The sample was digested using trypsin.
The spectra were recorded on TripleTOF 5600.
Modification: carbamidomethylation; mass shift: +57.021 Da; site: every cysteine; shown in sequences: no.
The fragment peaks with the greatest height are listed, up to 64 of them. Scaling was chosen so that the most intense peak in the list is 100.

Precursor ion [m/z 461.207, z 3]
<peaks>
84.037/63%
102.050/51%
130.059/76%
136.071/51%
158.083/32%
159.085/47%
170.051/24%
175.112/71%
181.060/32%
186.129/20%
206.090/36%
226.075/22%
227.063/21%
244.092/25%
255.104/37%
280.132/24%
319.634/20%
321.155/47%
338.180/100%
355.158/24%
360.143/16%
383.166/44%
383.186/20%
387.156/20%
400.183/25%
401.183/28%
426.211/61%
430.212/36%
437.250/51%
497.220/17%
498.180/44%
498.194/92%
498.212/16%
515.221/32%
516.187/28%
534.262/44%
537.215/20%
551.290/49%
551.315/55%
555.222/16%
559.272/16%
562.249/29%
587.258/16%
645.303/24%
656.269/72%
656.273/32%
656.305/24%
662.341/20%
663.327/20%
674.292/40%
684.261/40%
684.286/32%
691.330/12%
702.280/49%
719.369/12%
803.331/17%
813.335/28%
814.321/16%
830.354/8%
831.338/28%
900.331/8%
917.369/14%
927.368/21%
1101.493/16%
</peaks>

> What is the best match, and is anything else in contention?
EDRDWENVYR
Match confidence: 99%
Runners-up: -

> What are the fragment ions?
* 338.180 = y2
* 498.194 = b4-18
* 437.250 = y3
* 551.290 = y4
* 702.280 = b5
* 321.155 = y2-17
* 383.166 = b3-18
* 534.262 = y4-17
* 401.183 = b3
* 831.338 = b6
* 927.368 = b7-18
* 227.063 = b2-18
* 803.331 = a6
* 587.258 = internal-RDWE

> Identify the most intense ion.
mz=338.180; ion=y2; description=the last 2 residues (YR), charge 1+

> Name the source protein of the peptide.
Nitrate reductase alpha chain (narG, P42175), residues 32 to 41.

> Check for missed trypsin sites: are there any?
1, on the C-terminal side of R3.